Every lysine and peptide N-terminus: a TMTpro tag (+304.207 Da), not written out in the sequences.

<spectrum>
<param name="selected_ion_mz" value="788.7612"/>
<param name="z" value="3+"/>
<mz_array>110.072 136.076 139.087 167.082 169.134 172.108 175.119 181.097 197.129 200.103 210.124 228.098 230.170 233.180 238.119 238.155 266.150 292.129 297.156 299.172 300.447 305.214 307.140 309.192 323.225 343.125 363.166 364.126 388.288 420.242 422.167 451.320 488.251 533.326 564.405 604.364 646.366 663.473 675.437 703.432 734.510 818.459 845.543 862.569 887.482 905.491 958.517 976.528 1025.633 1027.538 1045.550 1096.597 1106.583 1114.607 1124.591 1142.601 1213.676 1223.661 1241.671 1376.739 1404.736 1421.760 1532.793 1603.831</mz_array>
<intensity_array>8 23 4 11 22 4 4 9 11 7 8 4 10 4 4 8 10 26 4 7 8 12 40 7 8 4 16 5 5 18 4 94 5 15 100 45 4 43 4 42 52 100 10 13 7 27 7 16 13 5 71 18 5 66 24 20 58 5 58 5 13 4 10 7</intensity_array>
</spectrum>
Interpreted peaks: y(1) = 451.320, y(2) = 564.405, y(3) = 663.473, y(4) = 734.510, y(5) = 862.569, y(6) = 1025.633, b(1) = 420.242, b(2) = 533.326, b(3) = 604.364, b(4) = 703.432, b(5) = 818.459, b(6) = 905.491, b(7) = 976.528, y(5)-NH3 = 845.543, b(6)-H2O = 887.482, b(7)-H2O = 958.517, b(8)-H3PO4 = 1045.550, b(9)-H3PO4 = 1142.601, b(10)-H3PO4 = 1241.671, b(11)-H3PO4 = 1404.736, b(12)-H3PO4 = 1532.793, b(13)-H3PO4 = 1603.831, a(4) = 675.437, internal PV-CO = 169.134, internal QA-CO = 172.108, internal PV = 197.129, internal QA = 200.103, internal YQ = 292.129, internal QAV = 299.172, internal YQA = 363.166, internal S[+79.9663]PV = 364.126, internal PVYQ = 488.251, immonium Y = 136.076, cleaved tag = 305.214
Peptide candidates:
1. DLAVDSAS[+79.9663]PVYQAVIK (99%)
Mods: phosphorylation on S8 | Chemical formula: C91[13C]14H173N20[15N]4O34P | Precursor mass error: -0.7 ppm | Matched intensity: 72% | Taxon: Homo sapiens | Neutral mass: 2363.262 Da | Order not fixed by the main ion series: S8-V10

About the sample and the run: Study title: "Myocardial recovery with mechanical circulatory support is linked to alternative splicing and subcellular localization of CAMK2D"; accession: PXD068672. The analysed material came from Homo sapiens. The protein sample was treated with trypsin for digestion. Spectrometer: Q Exactive HF-X. The peak lists were processed by MaxQuant, which moves fragments of known charge to their 1+ m/z.